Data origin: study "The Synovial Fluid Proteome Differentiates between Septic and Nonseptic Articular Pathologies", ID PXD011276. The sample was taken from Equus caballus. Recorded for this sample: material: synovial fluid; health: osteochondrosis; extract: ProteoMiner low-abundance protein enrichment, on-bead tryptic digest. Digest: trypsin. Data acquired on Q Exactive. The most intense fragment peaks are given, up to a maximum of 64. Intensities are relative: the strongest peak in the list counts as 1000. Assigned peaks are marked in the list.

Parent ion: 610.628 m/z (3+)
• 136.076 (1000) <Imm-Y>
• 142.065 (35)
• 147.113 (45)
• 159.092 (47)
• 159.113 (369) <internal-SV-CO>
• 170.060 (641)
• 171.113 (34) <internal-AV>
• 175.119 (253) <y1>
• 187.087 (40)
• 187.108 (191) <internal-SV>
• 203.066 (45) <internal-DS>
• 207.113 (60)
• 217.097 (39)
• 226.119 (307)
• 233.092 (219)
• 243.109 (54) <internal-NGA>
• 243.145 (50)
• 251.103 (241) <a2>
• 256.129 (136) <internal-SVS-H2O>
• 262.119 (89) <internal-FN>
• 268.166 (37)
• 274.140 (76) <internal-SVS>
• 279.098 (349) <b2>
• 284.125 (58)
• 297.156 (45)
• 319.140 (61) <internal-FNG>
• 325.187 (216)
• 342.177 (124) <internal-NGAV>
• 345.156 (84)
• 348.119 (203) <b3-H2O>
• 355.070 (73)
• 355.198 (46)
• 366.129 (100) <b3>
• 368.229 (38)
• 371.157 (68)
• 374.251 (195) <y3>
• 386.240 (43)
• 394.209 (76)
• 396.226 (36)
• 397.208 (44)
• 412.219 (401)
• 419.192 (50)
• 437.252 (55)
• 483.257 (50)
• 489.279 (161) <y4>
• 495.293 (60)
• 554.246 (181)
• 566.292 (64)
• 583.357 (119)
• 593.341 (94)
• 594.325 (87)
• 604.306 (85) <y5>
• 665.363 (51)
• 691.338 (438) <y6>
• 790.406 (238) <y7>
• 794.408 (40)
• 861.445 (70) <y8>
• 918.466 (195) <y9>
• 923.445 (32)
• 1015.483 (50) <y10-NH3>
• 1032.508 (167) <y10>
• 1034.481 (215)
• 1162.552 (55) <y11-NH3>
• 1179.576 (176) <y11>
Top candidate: YDSVSVFNGAVSDDAKR
Probability: 99%
PTMs: none; Chemical formula: C78H120N22O29; From protein: Procollagen C-endopeptidase enhancer (PCOLCE, F6WZ69); Position in protein: 251-267; Taxon: Equus caballus; Neutral mass: 1828.862 Da; Order not shown by the fragments: Y1-D2, V4-V6, A15-K16